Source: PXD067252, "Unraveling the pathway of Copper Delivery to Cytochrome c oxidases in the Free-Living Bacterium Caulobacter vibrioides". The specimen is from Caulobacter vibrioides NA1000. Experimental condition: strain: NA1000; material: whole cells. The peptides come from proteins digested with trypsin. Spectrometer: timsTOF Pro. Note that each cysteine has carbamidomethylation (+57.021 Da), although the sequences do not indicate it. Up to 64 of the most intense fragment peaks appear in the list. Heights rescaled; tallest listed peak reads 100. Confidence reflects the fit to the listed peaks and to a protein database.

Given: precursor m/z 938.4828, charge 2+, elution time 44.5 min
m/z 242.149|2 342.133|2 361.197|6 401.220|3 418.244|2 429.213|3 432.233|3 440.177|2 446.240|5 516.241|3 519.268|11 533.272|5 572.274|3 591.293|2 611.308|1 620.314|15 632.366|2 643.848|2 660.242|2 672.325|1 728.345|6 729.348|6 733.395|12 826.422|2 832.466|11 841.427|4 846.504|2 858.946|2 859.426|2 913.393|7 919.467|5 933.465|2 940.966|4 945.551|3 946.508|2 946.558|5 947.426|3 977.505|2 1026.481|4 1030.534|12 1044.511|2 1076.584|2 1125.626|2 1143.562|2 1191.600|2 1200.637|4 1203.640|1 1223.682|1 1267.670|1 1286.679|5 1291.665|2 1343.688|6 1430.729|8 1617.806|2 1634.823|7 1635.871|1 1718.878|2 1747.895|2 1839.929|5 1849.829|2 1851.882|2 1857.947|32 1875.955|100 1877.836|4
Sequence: QLGFSGPDEIVLTSAWR, 99%
PTMs: none; Molecular formula: C85H130N22O26; Mass error: -0.9 ppm; Backbone bonds with an ion: 12 of 16; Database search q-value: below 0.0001; Taxon: Caulobacter vibrioides; Stretches of unproven order: G3-F4, P7-E9, W16-R17
Marked peaks:
242.149  b2
361.197  y2
418.244  a4
429.213  b4-NH3
432.233  y3
446.240  b4
516.241  b5-NH3
519.268  y4
533.272  b5
572.274  b6-H2O
620.314  y5
643.848  y11(2+)
733.395  y6
832.466  y7
913.393  b9-H2O
945.551  y8
1026.481  b10-H2O
1044.511  b10
1143.562  b11
1286.679  y11
1343.688  y12
1430.729  y13
1617.806  y15-NH3
1634.823  y15
1747.895  y16
1875.955  precursor